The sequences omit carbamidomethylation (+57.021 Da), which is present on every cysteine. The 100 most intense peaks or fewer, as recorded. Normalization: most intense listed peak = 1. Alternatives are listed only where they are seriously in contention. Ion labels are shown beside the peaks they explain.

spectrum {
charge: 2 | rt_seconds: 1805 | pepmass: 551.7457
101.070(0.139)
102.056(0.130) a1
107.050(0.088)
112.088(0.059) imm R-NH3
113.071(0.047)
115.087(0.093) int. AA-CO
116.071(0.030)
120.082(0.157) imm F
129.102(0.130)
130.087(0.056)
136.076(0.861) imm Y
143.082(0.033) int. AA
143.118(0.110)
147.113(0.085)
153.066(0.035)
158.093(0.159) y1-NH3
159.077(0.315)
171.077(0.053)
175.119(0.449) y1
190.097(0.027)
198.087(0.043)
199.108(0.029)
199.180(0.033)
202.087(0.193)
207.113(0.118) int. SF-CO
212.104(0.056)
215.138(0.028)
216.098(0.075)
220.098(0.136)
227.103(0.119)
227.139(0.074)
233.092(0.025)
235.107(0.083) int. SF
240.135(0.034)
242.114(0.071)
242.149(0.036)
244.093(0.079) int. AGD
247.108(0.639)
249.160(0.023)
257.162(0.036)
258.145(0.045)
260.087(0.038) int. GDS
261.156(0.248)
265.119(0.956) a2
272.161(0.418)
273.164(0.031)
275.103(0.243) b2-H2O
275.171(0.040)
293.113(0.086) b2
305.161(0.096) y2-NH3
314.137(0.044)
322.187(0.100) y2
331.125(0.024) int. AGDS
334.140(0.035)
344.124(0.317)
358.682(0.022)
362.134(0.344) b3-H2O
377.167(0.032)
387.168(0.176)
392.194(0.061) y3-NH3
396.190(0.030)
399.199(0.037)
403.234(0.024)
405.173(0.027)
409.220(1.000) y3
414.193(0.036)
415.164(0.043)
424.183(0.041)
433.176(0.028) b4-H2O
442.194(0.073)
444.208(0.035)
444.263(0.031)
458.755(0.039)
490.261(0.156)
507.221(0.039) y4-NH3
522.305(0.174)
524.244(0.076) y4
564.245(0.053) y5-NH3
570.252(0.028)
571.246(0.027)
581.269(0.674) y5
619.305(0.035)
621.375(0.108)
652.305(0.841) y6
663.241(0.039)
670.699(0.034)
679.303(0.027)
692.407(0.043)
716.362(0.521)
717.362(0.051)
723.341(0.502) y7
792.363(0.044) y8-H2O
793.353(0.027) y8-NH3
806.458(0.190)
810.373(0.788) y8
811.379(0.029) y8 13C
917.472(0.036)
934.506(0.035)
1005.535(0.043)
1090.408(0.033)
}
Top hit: EYSAAGDSFR
P(correct): 0.99
Competing matches: n/a
Modifications: none; Chemical formula: C47H67N13O18; Monoisotopic mass: 1101.4727 Da; Precursor error: +3.8 ppm; Matched intensity: 57%; Backbone bonds with an ion: 8 of 9; Protein: DUF2259 domain-containing protein (HMPREF9195_00234, A0AA87NRG4); Position in protein: 206-215; Observed mass: 1101.477 Da
Likely co-fragmented peptide: TGLIPESQQK [z=2] - y1 147.113, b2 159.077, b3 272.161, y2 275.171, y4 490.261, y5 619.305, y6 716.362

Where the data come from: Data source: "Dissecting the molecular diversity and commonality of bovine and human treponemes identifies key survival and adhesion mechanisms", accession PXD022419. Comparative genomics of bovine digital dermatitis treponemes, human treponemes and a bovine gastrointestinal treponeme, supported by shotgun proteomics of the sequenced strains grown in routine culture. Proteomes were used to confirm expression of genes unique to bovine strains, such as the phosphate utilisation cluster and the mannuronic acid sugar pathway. Cleavage enzyme: trypsin. The measurements were made on Q Exactive.